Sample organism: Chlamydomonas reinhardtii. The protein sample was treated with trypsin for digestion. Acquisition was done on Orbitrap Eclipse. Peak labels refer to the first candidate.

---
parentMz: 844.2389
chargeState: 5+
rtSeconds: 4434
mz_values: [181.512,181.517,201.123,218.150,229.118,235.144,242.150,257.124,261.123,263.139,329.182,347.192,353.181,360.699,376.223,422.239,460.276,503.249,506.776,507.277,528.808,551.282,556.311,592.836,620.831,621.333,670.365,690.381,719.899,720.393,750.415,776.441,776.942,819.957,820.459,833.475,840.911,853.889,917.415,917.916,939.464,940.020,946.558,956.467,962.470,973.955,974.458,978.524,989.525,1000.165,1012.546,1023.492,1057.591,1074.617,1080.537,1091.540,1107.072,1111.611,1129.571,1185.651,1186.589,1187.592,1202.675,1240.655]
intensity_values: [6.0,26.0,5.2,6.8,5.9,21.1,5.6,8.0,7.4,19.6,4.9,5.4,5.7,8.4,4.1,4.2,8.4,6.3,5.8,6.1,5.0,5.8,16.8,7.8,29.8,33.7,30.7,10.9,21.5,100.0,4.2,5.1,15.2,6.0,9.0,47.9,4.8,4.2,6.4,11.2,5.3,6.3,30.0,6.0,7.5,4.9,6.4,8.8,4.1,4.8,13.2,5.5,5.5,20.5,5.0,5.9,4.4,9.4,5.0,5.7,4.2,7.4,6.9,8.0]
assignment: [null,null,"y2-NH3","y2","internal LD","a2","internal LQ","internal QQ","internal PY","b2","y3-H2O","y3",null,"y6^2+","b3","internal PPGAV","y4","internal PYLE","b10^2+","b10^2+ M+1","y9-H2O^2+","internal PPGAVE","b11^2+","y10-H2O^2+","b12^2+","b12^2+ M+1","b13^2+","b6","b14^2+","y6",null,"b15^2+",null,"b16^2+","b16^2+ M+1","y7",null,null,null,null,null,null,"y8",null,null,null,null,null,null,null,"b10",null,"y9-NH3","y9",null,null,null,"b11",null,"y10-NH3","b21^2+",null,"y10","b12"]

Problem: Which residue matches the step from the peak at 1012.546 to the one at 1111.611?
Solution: The two peaks differ by 99.065; this matches valine (V), residue mass 99.068.

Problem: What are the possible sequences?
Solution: YVLDKAPPGAVEVVLSYC(+57.02)HLC(+57.02)LNDTSLQQLLPYLEAK
Estimated probability: 99%